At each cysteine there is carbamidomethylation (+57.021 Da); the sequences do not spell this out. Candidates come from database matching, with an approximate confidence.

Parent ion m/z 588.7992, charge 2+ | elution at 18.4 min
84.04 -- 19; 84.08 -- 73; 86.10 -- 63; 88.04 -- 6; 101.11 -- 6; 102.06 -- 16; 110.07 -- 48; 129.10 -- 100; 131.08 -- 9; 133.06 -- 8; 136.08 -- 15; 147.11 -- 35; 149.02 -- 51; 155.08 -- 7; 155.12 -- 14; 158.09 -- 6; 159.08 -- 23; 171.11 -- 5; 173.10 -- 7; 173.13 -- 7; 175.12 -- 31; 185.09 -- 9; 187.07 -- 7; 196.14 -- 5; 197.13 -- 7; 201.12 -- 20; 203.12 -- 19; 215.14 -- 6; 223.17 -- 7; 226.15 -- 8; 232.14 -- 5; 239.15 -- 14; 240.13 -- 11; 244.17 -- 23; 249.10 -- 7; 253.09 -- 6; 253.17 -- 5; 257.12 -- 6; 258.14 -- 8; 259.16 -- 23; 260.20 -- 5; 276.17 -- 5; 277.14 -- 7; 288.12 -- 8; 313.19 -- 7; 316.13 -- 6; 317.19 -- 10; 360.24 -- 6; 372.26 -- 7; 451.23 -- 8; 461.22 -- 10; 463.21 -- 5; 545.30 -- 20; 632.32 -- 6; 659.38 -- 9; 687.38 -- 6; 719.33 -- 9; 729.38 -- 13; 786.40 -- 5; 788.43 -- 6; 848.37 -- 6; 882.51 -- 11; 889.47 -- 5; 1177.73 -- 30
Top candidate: TGETTWEKPK - probable, 90%
Modified residues: none | Molecular formula: C52H81N13O18 | Calculated mass: 1175.5823 Da | Explained intensity: 36% | Cleavages seen: 7 of 9 | Measured neutral mass: 1175.584 Da
What each peak is: y1 = 147.11; y2 = 244.17; y3 = 372.26; y5 = 687.38; y6 = 788.43; b2 = 159.08; b3 = 288.12; y1-H2O = 129.10; y2-H2O = 226.15; a2 = 131.08; immonium E-H2O = 84.04; immonium K-NH3 = 84.08; immonium K = 101.11; immonium E = 102.06

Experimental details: Sample species: Schistosoma mansoni. Sample conditions: material: male head; time: adult, 45 days after mouse infection; sex: male. Proteins were digested with trypsin.